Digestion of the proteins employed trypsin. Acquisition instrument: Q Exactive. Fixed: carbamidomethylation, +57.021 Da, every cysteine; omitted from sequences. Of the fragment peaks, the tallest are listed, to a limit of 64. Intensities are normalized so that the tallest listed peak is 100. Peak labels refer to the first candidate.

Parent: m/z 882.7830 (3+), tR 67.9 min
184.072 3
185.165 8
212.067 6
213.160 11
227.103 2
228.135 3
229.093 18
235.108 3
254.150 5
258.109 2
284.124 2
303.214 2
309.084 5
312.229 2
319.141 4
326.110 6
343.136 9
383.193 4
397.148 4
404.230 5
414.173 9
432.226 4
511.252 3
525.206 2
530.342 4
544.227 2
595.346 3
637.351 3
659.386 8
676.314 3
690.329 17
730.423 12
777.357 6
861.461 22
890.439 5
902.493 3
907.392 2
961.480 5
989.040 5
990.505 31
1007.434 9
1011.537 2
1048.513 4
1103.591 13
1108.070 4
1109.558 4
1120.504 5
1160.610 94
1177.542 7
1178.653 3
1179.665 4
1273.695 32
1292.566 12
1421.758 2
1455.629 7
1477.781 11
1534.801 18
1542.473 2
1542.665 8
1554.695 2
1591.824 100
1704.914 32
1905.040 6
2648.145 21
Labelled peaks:
| m/z | ion |
|---|---|
| 303.214 | y2 +KR |
| 530.342 | y4 +NL |
| 659.386 | y5 +E |
| 730.423 | y6 +A |
| 861.461 | y7 +M |
| 990.505 | y8 +E |
| 1103.591 | y9 +L |
| 1160.610 | y10 +G |
| 1273.695 | y11 +I |
| 637.351 | y11++ |
| 1477.781 | y13 +GF |
| 1534.801 | y14 +G |
| 1591.824 | y15 +G |
| 1704.914 | y16 +I |
| 902.493 | y17++ +V |
| 1905.040 | y18 +T |
| 229.093 | b2 +NN |
| 343.136 | b3 +N |
| 414.173 | b4 +A |
| 212.067 | b2-NH3 |
| 326.110 | b3-NH3 |
| 397.148 | b4-NH3 |
| 525.206 | b5-NH3 |
| 185.165 | int VI-CO |
| 213.160 | int VI |
| 228.135 | int NL |
| 258.109 | int QE |
| 319.141 | int GGGF |
Peptide matches:
1. NNNAQEATVIGGGFIGLEMAENLKR: near certain
Mods: none
Monoisotopic mass: 2645.3231 Da
Error: +1.5 ppm
Share of listed intensity explained: 72%
Cleavages seen: 18 of 24
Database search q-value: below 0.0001
Protein: Pyridine nucleotide-disulfide oxidoreductase (FUT82_17000, A0A0B7GSM5)
Protein positions: 147-171
Precursor neutral mass: 2645.327 Da